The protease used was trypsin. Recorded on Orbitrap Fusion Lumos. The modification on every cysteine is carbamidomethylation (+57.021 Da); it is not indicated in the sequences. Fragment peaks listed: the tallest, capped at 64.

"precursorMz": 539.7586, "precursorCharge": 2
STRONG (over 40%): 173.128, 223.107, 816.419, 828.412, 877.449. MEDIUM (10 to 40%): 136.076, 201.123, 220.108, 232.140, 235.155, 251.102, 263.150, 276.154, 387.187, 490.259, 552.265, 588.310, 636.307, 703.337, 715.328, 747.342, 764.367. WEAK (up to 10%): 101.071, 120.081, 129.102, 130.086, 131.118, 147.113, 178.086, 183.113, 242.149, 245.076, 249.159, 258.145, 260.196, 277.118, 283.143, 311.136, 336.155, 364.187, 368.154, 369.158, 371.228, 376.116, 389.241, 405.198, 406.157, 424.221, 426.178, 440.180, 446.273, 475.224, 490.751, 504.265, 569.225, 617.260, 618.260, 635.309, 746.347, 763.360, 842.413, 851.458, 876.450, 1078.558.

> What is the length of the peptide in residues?
A total of 8 residues.

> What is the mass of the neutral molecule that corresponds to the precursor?
1077.503 Da, which is the difference m/z − 1.00728 multiplied by 2.

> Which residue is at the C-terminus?
Residue: lysine (K).

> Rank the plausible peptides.
1. SYLYFEEK (99%)

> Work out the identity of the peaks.
223.107 [a2] | 828.412 [y6] | 715.328 [y5] | 251.102 [b2] | 552.265 [y4] | 276.154 [y2] | 136.076 [imm. Y] | 387.187 [y3-H2O] | 405.198 [y3] | 129.102 [y1-H2O] | 258.145 [y2-H2O] | 147.113 [y1] | 406.157 [int FEE] | 440.180 [int YFE] | 364.187 [b3] | 424.221 [int LYF] | 130.086 [y1-NH3] | 120.081 [imm. F] | 569.225 [int YFEE]

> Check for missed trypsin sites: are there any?
Missed cleavages: none.

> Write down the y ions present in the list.
y1, y2, y3, y4, y5 and y6.